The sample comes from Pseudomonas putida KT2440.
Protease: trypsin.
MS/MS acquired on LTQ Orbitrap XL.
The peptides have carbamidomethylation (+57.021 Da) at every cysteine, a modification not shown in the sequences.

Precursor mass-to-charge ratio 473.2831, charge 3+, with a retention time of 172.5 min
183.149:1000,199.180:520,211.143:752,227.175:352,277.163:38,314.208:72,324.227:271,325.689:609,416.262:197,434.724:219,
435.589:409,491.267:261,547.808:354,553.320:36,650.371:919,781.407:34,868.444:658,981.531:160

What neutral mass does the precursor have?
(m/z − 1.00728) × 3 = 1416.827 Da.

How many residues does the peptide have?
A total of 13 residues.

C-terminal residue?
The residue is arginine (R).

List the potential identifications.
- LPLLISMPHAGLR | very strong, 99%

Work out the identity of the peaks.
| m/z | ion |
|---|---|
| 183.149 | a2 |
| 650.371 | y6 |
| 211.143 | b2 |
| 868.444 | y8 |
| 325.689 | y6²⁺ |
| 199.180 | int LL-CO |
| 435.589 | y12³⁺ |
| 547.808 | y10²⁺ |
| 227.175 | int LL |
| 324.227 | b3 |
| 491.267 | y9²⁺ |
| 434.724 | y8²⁺ |
| 416.262 | y4 |
| 981.531 | y9 |
| 314.208 | int LIS |
| 277.163 | y5²⁺ |
| 553.320 | y5 |
| 781.407 | y7 |